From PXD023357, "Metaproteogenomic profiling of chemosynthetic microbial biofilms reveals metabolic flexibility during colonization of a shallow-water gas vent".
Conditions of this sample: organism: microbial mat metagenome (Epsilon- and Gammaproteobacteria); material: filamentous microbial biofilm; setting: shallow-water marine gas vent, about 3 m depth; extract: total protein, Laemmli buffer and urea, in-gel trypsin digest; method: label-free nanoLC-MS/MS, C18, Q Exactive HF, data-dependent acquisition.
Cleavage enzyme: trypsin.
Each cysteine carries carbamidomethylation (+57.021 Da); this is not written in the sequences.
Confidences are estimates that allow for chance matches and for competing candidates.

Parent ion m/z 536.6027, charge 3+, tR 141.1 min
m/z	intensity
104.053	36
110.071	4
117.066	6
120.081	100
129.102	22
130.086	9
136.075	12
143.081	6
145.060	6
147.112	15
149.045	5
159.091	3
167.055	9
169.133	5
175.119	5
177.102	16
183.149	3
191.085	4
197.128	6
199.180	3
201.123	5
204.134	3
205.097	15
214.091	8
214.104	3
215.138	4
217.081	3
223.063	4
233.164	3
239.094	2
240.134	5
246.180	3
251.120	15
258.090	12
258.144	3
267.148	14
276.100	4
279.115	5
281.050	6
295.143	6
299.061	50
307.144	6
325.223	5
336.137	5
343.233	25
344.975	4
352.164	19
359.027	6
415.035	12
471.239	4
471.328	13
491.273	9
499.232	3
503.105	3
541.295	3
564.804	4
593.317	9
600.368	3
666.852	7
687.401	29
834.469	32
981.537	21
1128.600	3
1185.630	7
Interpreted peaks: none made
Candidate peptides: unassigned